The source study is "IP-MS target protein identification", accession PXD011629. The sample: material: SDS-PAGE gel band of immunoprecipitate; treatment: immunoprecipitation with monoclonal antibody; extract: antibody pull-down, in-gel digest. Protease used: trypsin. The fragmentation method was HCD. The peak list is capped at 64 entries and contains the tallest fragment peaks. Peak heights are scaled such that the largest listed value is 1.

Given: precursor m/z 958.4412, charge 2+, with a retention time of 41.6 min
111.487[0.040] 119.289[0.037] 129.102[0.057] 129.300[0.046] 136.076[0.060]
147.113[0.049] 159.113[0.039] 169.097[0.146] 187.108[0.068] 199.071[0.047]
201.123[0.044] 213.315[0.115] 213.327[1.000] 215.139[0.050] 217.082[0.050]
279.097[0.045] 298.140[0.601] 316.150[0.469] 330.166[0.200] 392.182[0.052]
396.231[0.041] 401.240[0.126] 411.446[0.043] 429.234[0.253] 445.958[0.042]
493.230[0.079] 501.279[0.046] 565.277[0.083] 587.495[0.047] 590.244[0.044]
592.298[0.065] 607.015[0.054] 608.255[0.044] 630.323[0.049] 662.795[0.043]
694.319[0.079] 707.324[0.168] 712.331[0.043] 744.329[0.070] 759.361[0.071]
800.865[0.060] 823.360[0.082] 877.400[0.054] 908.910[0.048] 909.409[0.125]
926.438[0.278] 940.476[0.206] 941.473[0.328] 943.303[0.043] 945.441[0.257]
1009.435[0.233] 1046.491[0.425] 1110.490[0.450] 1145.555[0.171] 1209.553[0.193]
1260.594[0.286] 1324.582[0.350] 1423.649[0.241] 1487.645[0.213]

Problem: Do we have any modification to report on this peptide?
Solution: Yes. The peptide carries the following: oxidation on M12.

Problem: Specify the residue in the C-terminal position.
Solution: Lysine, K.

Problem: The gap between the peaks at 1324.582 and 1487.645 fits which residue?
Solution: gap=163.063; residue=tyrosine (Y); residue mass=163.063

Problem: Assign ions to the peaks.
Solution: y1 +K = 147.113, y4 +M(+15.99)RD = 565.277, y5 +E = 694.319, y6 +E = 823.360, y7 +W = 1009.435, y8 +T = 1110.490, y9 +V = 1209.553, y10 +D = 1324.582, y10++ = 662.795, y11 +Y = 1487.645, y11++ = 744.329, y12++ +L = 800.865, y14++ +SE = 908.910, b2 +VS = 187.108, b3 +E = 316.150, b4 +L = 429.234, b5 +Y = 592.298, b6 +D = 707.324, y1-H2O = 129.102, y4-CH4SO = 501.279, y5-CH4SO = 630.323, y6-CH4SO = 759.361, y7-CH4SO = 945.441, y8-CH4SO = 1046.491, y9-CH4SO = 1145.555, y11-CH4SO = 1423.649, y11-CH4SO++ = 712.331, b2-H2O = 169.097, b3-H2O = 298.140, a2 = 159.113, a4 = 401.240, parent-CH4SO++ = 926.438, internal-SE-H2O = 199.071, internal-VT = 201.123, internal-SE = 217.082, internal-YD = 279.097, internal-SEL = 330.166, internal-LYD = 392.182, internal-SELY = 493.230, imm Y = 136.076

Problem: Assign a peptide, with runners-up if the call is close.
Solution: VSELYDVTWEEM(+15.99)RDK [99%]

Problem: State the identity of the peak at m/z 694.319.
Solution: The peak at m/z 694.319 comes from y5, that is, the last 5 residues (EMRDK), charge 1+.